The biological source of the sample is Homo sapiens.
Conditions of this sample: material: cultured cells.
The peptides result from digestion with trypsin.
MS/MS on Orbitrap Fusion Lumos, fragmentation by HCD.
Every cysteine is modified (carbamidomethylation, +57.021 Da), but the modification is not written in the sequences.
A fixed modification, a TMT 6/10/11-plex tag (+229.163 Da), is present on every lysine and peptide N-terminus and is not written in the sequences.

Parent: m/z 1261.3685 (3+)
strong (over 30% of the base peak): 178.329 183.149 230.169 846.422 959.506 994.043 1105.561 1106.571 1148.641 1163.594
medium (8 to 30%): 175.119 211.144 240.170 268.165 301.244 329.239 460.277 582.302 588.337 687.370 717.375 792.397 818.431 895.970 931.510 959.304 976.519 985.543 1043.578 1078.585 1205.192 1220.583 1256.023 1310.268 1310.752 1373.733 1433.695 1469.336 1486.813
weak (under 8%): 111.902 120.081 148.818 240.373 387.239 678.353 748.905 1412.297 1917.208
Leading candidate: VMQEEIFGPILPIVPVKNVDEAINFINER [99%]
Modifications: only the fixed ones; Chemical formula: C168[13C]8H283N39[15N]2O48S; Monoisotopic mass: 3781.0894 Da; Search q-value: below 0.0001; Protein match: Aldehyde dehydrogenase family 3 member A2 (ALDH3A2, P51648); Protein's organism: Homo sapiens; Order not shown by the fragments: P9-I10, P12-I13, P15-V16, N18-V19, A22-I23, F25-E28
Fragment annotation: {"imm. F": 120.081, "y1": 175.119, "int(PI-28)": 183.149, "int(PI)": 211.144, "whole tag": 230.169, "int(GPI)": 268.165, "a1": 301.244, "b1": 329.239, "b2": 460.277, "b3": 588.337, "y5": 678.353, "b4": 717.375, "y6": 792.397, "a5": 818.431, "b5": 846.422, "y13^2": 895.970, "a6": 931.510, "b6": 959.506, "y8": 976.519, "y15^2": 994.043, "y16^2": 1043.578, "y9": 1105.561, "b7": 1106.571, "y18^2": 1148.641, "b8": 1163.594, "y19^2": 1205.192, "y10": 1220.583, "y21^2": 1310.268, "b10": 1373.733, "y23^2": 1412.297, "y12": 1433.695, "b11": 1486.813}